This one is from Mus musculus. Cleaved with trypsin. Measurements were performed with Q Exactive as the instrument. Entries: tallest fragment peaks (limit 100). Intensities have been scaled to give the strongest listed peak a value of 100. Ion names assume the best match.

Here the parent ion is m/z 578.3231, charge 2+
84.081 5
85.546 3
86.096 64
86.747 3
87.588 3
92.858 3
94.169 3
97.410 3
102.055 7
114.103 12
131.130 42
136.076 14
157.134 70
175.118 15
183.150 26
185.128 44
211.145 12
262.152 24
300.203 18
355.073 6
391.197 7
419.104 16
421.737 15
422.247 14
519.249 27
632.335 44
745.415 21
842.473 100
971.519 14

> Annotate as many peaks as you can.
175.118  y1
262.152  y2
391.197  y3
519.249  y4
632.335  y5
745.415  y6
842.473  y7
421.737  y7^2
971.519  y8
185.128  b2
157.134  a2
183.150  internal PL-CO
211.145  internal PL
86.096  immonium L/I
102.055  immonium E

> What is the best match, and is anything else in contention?
ALEPLLQESR [high, 99%]

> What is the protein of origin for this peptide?
Pentraxin-related protein PTX3 (Ptx3, P48759), residues 116 to 125.

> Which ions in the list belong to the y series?
y1, y2, y3, y4, y5, y6, y7 and y8.

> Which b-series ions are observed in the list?
b2.

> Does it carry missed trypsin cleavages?
It has none.